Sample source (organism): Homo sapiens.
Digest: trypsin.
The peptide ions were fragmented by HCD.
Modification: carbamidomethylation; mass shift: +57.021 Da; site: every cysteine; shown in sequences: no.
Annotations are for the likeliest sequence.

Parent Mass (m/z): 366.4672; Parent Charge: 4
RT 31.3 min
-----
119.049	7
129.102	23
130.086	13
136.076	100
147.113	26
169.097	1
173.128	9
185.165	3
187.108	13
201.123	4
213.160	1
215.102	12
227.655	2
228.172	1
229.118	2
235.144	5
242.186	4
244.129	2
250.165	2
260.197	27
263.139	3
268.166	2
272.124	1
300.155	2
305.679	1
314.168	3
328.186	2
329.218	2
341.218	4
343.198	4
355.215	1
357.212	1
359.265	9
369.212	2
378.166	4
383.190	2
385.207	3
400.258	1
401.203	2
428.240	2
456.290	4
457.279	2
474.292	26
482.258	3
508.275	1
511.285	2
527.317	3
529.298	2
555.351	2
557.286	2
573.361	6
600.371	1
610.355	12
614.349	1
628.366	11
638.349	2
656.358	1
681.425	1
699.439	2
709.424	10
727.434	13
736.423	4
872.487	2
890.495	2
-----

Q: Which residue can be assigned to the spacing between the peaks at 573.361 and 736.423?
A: Difference 163.062, in line with tyrosine (Y) (residue mass 163.063).

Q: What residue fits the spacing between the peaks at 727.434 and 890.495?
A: Difference 163.061, in line with tyrosine (Y) (residue mass 163.063).

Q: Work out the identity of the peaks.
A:
y1 +K 147.113
y2 +L 260.197
y3 +V 359.265
y4 +D 474.292
y5 +V 573.361
y6 +Y 736.423
b2 +VK 228.172
b3 +D 343.198
b5 +LA 527.317
b6 +T 628.366
b7 +V 727.434
b8 +Y 890.495
y1-H2O 129.102
y1-NH3 130.086
y2-H2O 242.186
y5-H2O 555.351
b6-H2O 610.355
b6-H2O^2+ 305.679
b7-H2O 709.424
b7-H2O^2+ 355.215
b8-H2O 872.487
a6 600.371
a7 699.439
TV-CO internal 173.128
VL-CO internal 185.165
VD-CO internal 187.108
TV internal 201.123
VL internal 213.160
VD internal 215.102
DL internal 229.118
VY-CO internal 235.144
KD internal 244.129
VY internal 263.139
DLA internal 300.155
VDV internal 314.168
DVL internal 328.186
KDL internal 357.212
YVD internal 378.166
DLAT internal 401.203
imm(Y) 136.076

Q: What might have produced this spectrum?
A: VKDLATVYVDVLK 99%

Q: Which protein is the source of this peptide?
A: Apolipoprotein A-I (APOA1, P02647), residues 35 to 47.

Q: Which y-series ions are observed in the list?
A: y1, y2, y3, y4, y5 and y6.

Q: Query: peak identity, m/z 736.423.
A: Ion y6 is the peak at m/z 736.423: the last 6 residues (YVDVLK), charge 1+.